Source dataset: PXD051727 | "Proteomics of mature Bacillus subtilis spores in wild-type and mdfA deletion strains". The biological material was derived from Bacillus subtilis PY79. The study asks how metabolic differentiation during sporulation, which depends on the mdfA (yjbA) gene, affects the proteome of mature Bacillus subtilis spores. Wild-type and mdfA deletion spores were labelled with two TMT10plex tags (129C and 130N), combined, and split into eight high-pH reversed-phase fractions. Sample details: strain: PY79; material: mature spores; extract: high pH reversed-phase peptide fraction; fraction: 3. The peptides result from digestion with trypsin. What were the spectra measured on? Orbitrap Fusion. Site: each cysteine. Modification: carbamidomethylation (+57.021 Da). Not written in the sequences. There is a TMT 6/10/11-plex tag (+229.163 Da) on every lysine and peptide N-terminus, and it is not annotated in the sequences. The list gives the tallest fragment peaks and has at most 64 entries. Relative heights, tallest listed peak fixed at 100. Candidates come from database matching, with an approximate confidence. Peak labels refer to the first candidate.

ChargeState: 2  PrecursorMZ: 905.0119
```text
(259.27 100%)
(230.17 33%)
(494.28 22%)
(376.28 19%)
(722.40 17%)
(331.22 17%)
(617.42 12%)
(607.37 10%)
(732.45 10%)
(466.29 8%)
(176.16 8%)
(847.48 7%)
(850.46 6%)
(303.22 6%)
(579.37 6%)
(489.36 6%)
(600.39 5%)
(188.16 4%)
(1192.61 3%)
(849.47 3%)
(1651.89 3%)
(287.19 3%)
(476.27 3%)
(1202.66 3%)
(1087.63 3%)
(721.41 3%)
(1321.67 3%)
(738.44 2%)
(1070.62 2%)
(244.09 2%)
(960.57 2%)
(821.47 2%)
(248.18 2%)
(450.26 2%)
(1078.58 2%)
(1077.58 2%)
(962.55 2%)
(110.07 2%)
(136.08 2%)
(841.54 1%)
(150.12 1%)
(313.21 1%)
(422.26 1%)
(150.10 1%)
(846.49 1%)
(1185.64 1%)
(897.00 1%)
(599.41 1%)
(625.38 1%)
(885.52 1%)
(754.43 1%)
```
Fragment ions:
y1 +K 376.28
y2 +I 489.36
y3 +Q 617.42
y4 +D 732.45
y5 +N[Deamidated] 847.48
y8 +NQL 1202.66
b1 +T 331.22
b2 +Y 494.28
b3 +I 607.37
b4 +N 721.41
b5 +Q 849.47
b6 +L 962.55
b7 +N[Deamidated] 1077.58
b8 +D 1192.61
y3-H2O 599.41
y3-NH3 600.39
y7-H2O 1070.62
y8-NH3 1185.64
b2-H2O 476.27
a1 303.22
a2 466.29
a3 579.37
a5 821.47
internal DQ 244.09
immonium Y 136.08
whole tag 230.17
b7 M+1 1078.58
Leading candidate: TYINQLN[Deamidated]DQIK - 0.90 / TYIN[Deamidated]QLNDQIK - 0.10
PTMs: deamidation on N7
Molecular formula: C75[13C]8H135N17[15N]2O25
Precursor error: +0.4 ppm
Protein: 2,3-bisphosphoglycerate-independent phosphoglycerate mutase (gpmI, P39773)
Residues whose order the peaks leave open: none